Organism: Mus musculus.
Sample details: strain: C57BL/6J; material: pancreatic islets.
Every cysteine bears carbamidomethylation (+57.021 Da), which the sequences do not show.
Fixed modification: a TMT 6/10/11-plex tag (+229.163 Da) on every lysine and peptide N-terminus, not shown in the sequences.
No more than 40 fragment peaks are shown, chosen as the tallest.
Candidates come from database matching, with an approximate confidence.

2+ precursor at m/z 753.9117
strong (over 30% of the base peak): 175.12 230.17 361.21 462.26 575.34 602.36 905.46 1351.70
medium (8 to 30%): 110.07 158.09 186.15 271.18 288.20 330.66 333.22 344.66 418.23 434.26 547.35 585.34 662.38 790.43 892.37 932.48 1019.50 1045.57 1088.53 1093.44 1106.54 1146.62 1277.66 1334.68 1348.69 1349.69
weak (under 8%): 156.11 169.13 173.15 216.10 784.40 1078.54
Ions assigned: 158.09 = y1-NH3, 175.12 = y1, 216.10 = int SQ, 230.17 = intact tag, 271.18 = y2-NH3, 288.20 = y2, 333.22 = a1, 361.21 = b1, 434.26 = a2, 462.26 = b2, 547.35 = a3, 575.34 = b3, 585.34 = y5-NH3, 602.36 = y5, 662.38 = b4, 790.43 = b5, 905.46 = b6, 932.48 = y8, 1019.50 = b7, 1045.57 = y9, 1078.54 = a8, 1088.53 = b8-H2O, 1106.54 = b8, 1146.62 = y10
Proposed sequence: MTLSQN[+0.9840]NSILR (very strong, 99%)
Modifications: deamidation on N6
Molecular formula: C60[13C]4H112N17[15N]O21S
Theoretical neutral mass: 1505.8075 Da
Bonds covered: 10 of 10
Organism: Mus musculus
Neutral mass: 1505.809 Da